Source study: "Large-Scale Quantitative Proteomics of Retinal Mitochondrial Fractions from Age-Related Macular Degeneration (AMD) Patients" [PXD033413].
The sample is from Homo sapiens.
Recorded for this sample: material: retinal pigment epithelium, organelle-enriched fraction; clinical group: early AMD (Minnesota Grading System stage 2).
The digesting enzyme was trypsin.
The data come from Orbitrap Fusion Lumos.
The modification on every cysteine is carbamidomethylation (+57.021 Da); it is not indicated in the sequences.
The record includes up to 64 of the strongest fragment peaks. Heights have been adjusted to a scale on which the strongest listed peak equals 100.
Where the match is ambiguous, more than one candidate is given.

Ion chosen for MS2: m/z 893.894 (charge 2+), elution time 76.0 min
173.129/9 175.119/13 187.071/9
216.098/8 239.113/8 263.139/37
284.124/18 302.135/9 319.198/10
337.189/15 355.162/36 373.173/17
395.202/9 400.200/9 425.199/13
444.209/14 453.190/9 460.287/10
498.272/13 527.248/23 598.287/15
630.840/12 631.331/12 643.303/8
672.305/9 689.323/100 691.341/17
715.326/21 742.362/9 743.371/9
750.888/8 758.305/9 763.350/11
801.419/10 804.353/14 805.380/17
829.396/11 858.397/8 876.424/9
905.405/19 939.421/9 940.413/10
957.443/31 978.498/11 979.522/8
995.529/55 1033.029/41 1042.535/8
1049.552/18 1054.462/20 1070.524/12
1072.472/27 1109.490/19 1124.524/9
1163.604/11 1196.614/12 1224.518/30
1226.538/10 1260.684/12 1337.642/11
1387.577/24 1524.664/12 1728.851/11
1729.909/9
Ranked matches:
* LGDHGYDNSLPSMHPF | 75%
Measured neutral mass: 1785.773 Da
Annotation:
263.139  y2
400.200  y3
715.326  y6
758.305  b7
1054.462  b10-H2O
1072.472  b10
1387.577  b13
1524.664  b14